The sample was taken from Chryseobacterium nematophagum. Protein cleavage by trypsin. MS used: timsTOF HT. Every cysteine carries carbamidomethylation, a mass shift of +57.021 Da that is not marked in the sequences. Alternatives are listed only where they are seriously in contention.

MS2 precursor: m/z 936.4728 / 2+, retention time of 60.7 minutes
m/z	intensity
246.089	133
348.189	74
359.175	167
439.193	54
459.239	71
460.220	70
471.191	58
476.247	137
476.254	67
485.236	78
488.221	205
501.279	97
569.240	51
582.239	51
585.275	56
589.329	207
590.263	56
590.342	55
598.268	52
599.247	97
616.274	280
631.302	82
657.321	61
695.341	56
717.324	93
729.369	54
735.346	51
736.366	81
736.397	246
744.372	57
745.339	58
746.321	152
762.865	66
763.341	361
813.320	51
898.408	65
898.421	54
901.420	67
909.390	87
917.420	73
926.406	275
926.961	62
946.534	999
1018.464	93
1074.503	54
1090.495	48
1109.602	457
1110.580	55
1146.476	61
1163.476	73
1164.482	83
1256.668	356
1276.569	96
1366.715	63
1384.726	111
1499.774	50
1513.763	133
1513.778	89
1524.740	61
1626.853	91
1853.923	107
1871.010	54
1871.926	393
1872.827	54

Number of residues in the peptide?
Length: 15 residues.

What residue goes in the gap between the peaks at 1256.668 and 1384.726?
Taking the difference yields 128.058, in agreement with glutamine (Q), residue mass 128.059.

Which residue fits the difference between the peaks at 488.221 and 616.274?
Peak-to-peak difference 128.053; matches glutamine (Q), residue mass 128.059.

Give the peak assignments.
y3 = 348.189, y4 = 476.247, y5 = 589.329, y6 = 736.397, y8 = 946.534, y9 = 1109.602, y10 = 1256.668, y11 = 1384.726, y12 = 1513.763, y13 = 1626.853, b2 = 246.089, b3 = 359.175, b4 = 488.221, b5 = 616.274, b6 = 763.341, b7 = 926.406, b12 = 1524.740, y11-H2O = 1366.715, b4-NH3 = 471.191, b5-H2O = 598.268, b5-NH3 = 599.247, b6-H2O = 745.339, b6-NH3 = 746.321, b7-NH3 = 909.390, a4 = 460.220, a6 = 735.346, a7 = 898.408, prec = 1871.926, NIEQ internal = 485.236

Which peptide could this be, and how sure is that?
MNIEQFYPLFLQSNK
Match confidence: very strong, 99%
Alternative assignments: none

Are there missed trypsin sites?
No missed cleavages.

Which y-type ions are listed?
y3, y4, y5, y6, y8, y9, y10, y11, y12 and y13.